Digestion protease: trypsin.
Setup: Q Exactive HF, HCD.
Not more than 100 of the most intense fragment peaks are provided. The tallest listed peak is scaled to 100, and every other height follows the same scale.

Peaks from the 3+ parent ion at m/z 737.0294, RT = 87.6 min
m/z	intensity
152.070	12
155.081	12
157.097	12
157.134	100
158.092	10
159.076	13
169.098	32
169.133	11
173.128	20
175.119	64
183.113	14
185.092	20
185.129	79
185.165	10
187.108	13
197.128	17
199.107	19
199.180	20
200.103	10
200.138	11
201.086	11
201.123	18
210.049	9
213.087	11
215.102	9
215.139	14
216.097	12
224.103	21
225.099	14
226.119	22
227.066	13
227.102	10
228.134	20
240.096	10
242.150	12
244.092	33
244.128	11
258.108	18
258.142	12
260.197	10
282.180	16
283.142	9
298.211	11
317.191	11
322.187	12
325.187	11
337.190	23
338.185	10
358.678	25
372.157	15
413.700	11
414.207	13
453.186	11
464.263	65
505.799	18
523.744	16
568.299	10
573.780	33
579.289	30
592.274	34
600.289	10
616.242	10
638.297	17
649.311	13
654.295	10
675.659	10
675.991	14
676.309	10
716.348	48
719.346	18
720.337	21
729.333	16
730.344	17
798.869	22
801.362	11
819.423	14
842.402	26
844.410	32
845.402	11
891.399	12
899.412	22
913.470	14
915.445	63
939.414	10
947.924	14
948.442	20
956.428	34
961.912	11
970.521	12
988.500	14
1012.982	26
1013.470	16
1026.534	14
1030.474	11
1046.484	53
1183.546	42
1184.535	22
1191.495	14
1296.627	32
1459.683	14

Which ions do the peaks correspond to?
y1 175.119, y3 317.191, y4 464.263, y5 579.289, y6 716.348, y6(2+) 358.678, y7 844.410, y8 915.445, y9 1046.484, y9(2+) 523.744, y10 1183.546, y10(2+) 592.274, y11 1296.627, y12 1459.683, y12(2+) 730.344, y13(2+) 798.869, y14(2+) 842.402, y15(2+) 899.412, y16(2+) 956.428, y17(2+) 1012.982, y17(3+) 675.659, b2 185.129, b3 298.211, b8 913.470, b9 1026.534, y1-NH3 158.092, y7-H2O(2+) 413.700, y16-NH3(2+) 947.924, b10-NH3(2+) 573.780, a2 157.134, internal AQ 200.103, internal LN-CO 200.138, internal SH 225.099, internal LN 228.134, internal NNSH 453.186, y17(3+) isotope 675.991

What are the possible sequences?
ALLNNSHYLHMAQHDFAAR
Confidence in the match: near certain